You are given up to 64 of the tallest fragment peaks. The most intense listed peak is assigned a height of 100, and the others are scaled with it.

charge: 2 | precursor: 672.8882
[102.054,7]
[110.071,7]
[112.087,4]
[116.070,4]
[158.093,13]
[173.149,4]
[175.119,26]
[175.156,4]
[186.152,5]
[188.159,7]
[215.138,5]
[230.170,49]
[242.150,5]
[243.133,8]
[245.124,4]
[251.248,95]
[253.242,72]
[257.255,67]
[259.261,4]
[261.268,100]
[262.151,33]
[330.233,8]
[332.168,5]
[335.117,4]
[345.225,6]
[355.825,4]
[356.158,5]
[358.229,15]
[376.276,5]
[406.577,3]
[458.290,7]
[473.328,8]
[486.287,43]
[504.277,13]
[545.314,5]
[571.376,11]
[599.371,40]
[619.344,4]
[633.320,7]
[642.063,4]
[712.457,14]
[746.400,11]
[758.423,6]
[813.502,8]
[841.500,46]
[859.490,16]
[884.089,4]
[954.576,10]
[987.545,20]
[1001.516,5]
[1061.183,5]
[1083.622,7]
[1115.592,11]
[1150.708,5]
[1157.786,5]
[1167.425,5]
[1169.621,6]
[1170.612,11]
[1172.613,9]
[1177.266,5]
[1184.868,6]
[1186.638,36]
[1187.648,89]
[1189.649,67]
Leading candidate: (tmt)-QQIIELESR
How sure: near certain
Also possible: -
Elemental formula: C55[13C]4H102N15[15N]O19
Intensity explained: 37%
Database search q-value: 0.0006
Protein: Coiled-coil domain-containing protein 170 (MGAL_10B083858, A0A8B6BSQ3)
Peak annotations:
E immonium: 102.054
R-NH3 immonium: 112.087
y1-NH3: 158.093
y1: 175.119
whole tag: 230.170
y2-NH3: 245.124
y2: 262.151
a1: 330.233
b1: 358.229
a2: 458.290
b2: 486.287
y4: 504.277
a3: 571.376
b3: 599.371
y5: 633.320
b4: 712.457
y6: 746.400
a5: 813.502
b5: 841.500
y7: 859.490
b6: 954.576
y8: 987.545
b7: 1083.622

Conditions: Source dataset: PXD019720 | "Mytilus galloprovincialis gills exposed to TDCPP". The sample analysed here came from Mytilus galloprovincialis. The enzyme used for digestion was trypsin. The peptides were measured on LTQ Orbitrap Elite.